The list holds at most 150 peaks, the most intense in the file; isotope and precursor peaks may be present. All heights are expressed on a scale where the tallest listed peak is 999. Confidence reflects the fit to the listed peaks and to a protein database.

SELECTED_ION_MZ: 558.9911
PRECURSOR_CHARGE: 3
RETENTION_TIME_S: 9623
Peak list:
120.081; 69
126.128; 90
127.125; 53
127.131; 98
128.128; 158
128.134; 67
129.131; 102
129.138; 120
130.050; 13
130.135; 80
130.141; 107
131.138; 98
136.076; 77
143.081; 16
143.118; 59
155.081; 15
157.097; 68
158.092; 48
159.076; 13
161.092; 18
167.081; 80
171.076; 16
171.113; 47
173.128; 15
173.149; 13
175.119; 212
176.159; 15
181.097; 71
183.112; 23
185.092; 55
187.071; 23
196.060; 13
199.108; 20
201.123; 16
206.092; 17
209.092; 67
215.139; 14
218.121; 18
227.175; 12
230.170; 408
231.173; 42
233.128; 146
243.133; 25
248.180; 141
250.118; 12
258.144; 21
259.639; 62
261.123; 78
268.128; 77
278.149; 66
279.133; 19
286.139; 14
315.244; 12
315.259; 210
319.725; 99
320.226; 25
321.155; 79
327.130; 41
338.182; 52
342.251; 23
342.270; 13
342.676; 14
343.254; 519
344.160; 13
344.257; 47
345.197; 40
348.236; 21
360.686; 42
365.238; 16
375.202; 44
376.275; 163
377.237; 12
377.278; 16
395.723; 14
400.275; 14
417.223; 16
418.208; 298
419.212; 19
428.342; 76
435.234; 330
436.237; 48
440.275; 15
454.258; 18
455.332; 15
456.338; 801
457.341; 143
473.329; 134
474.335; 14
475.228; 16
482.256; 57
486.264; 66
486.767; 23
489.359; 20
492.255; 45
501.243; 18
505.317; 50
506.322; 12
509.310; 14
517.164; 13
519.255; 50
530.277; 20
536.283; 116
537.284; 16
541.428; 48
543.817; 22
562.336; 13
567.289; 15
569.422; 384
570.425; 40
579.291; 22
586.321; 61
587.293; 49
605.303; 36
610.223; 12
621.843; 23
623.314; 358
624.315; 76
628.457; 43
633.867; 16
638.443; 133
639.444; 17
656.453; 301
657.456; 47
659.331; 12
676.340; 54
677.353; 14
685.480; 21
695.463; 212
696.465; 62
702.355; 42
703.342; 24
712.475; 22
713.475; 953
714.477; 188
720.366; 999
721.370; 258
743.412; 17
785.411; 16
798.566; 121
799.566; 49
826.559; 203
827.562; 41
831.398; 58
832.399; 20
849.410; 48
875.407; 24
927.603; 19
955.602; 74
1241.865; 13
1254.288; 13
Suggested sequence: (+229.16)-ILISGLEPSTPYR
Match confidence: very strong
Not ruled out: none
PTMs: a TMT 6/10/11-plex tag on the N-terminus
Calculated monoisotopic mass: 1673.9555 Da
Order taken from the database: none
Interpreted peaks: 126.13: reporter, 127.13: reporter, 127.13: reporter, 128.13: reporter, 128.13: reporter, 129.13: reporter, 129.14: reporter, 130.14: reporter, 130.14: reporter, 131.14: reporter, 136.08: Imm-Y, 143.12: internal GL-CO, 157.10: internal PS-CO, 158.09: y1-NH3, 167.08: internal PS-H2O, 171.11: internal GL, 173.13: internal IS-CO, 175.12: y1, 181.10: internal TP-H2O, 183.11: internal IS-H2O, 185.09: internal PS, 199.11: internal TP, 201.12: internal IS, 215.14: internal LE-CO, 218.12: y3^2, 227.18: internal LI, 230.17: intact tag, 231.17: intact tag+i, 233.13: internal PY-CO, 243.13: internal LE, 258.14: internal ISG, 259.64: y4-H2O^2, 261.12: internal PY, 268.13: internal PST-H2O, 286.14: internal PST, 315.26: a1, 321.16: y2-NH3, 338.18: y2, 343.25: b1, 344.26: b1+i, 360.69: y6^2, 417.22: y3-H2O, 418.21: y3-NH3, 419.21: y3-NH3+i, 428.34: a2, 435.23: y3, 436.24: y3+i, 456.34: b2, 457.34: b2+i, 519.26: y4-NH3, 536.28: y4, 537.28: y4+i, 541.43: a3, 569.42: b3, 570.43: b3+i, 605.30: y5-H2O, 623.31: y5, 624.32: y5+i, 628.46: a4, 638.44: b4-H2O, 639.44: b4-H2O+i, 656.45: b4, 657.46: b4+i, 685.48: a5, 695.46: b5-H2O, 696.47: b5-H2O+i, 702.36: y6-H2O, 703.34: y6-NH3, 713.48: b5, 714.48: b5+i, 720.37: y6, 721.37: y6+i, 798.57: a6, 799.57: a6+i, 826.56: b6, 827.56: b6+i, 831.40: y7-H2O, 832.40: y7-H2O+i, 849.41: y7, 927.60: a7, 955.60: b7

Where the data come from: The origin of the sample is Homo sapiens. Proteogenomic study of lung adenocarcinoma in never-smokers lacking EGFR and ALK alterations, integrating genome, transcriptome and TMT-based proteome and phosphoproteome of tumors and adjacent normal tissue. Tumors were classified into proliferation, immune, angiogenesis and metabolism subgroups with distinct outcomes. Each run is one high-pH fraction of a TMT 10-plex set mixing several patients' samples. Sample details: material: lung tissue; clinical group: never-smoker lung adenocarcinoma without EGFR or ALK alteration; extract: tryptic peptides, high-pH reversed-phase fraction, global proteome; fraction: 22. Proteolytic enzyme: trypsin. The fragmentation method was HCD, and the measurements were made on Q Exactive.